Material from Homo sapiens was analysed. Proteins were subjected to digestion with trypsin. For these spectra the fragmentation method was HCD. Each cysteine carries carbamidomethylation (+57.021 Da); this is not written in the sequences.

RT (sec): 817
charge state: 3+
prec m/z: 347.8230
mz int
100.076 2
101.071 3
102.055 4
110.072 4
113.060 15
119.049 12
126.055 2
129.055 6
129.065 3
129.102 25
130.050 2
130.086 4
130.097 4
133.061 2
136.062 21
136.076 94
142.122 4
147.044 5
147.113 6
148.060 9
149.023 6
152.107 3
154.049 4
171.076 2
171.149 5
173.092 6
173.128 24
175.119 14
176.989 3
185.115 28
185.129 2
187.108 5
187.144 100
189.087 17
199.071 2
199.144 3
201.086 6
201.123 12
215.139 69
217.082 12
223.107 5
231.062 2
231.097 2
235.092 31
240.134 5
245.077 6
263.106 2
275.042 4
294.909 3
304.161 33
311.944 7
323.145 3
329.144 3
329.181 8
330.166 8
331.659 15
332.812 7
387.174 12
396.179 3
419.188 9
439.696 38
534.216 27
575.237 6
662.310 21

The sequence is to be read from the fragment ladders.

With a charge of 3+, the precursor at m/z 347.8230 amounts to 1040.447 Da as a neutral molecule.

The y-ion series, read from the C-terminus, with a start of 19.018 (water plus a proton):
y1 175.119: +156.101 = R
y2 304.161: +129.042 = E
y3 419.188: +115.027 = D
y4 534.216: +115.028 = D
y5 662.310: +128.094 = K
From the final y ion to the full peptide (MH+): 379.14 = unidentified residues

From these steps alone: {379.14}KDDER.

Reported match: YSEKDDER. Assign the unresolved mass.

YSE weighs 379.138, for the gap of 379.14.
Whole peptide: calculated 1040.441 Da, measured 1040.447.

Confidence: high
Peak assignments: Imm-E = 102.055 | Imm-Y = 136.076 | y1 = 175.119 | a2 = 223.107 | y2 = 304.161 | y5-NH3++ = 323.145 | y5++ = 331.659 | y6-H2O++ = 387.174 | y6++ = 396.179 | y3 = 419.188 | y7++ = 439.696 | y4 = 534.216 | y5 = 662.310